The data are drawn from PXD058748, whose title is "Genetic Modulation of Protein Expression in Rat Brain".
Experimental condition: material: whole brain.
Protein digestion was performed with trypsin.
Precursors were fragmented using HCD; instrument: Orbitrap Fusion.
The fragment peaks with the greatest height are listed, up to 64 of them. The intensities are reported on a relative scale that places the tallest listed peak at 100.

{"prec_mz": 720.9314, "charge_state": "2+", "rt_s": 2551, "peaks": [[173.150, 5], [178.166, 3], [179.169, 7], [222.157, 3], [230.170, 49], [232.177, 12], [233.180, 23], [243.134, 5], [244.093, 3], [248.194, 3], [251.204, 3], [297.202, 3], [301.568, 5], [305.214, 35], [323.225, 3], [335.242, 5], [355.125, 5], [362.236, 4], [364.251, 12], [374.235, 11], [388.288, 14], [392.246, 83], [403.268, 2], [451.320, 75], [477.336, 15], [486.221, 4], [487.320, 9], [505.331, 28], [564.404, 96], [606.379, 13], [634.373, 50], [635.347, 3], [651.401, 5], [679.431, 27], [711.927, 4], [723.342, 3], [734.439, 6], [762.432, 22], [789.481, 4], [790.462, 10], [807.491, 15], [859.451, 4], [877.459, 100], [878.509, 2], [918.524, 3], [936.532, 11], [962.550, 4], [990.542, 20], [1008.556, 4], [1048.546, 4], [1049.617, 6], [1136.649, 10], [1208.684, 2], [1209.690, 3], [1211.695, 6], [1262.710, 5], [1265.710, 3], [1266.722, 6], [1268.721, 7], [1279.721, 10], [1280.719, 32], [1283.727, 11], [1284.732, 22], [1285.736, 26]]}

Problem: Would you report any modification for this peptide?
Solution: Yes, as follows: a TMTpro tag on the N-terminus and a TMTpro tag on K7.

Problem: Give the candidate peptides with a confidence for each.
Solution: [TMTpro]-SLEQDLK[TMTpro], secure

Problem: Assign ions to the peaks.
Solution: 243.134 is internal-LE, 244.093 is internal-QD, 305.214 is whole tag, 364.251 is a1, 392.246 is b1, 451.320 is y1, 477.336 is a2, 486.221 is internal-LEQD, 487.320 is b2-H2O, 505.331 is b2, 564.404 is y2, 606.379 is a3, 634.373 is b3, 679.431 is y3, 711.927 is precursor-H2O 2+, 734.439 is a4, 762.432 is b4, 789.481 is y4-H2O, 790.462 is y4-NH3, 807.491 is y4, 859.451 is b5-H2O, 877.459 is b5, 918.524 is y5-H2O, 936.532 is y5, 962.550 is a6, 990.542 is b6, 1049.617 is y6

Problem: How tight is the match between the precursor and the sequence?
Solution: The deviation from the calculated m/z of 720.9313 is +0.1 ppm.

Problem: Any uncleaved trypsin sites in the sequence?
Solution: None.